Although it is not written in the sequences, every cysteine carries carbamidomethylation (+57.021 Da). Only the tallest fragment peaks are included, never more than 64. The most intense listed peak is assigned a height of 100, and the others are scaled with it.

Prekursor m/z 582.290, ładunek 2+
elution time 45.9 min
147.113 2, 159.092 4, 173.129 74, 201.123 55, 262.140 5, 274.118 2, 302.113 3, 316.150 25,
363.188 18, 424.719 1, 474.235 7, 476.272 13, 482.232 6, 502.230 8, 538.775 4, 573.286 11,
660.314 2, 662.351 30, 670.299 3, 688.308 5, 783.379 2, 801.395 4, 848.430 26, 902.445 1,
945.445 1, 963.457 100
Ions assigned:
mz,ion
147.113,y1
159.092,imm(W)
173.129,a2
201.123,b2
262.140,y2
274.118,int. DW-CO
302.113,int. DW
316.150,b3
363.188,y3
424.719,y6^2
474.235,a4
476.272,y4
482.232,y7^2
502.230,b4
538.775,y8^2
573.286,precursor-H2O^2
660.314,a5
662.351,y5
670.299,b5-H2O
688.308,b5
783.379,b6-H2O
801.395,b6
848.430,y6
902.445,b7
945.445,y7-H2O
963.457,y7
Best hit: SLDWWITDK (0.99)
Modified residues: none; Theoretical neutral mass: 1162.5659 Da

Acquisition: Recorded for this sample: run type: standard. Frag. method: HCD. These are synthetic peptides, not a digest.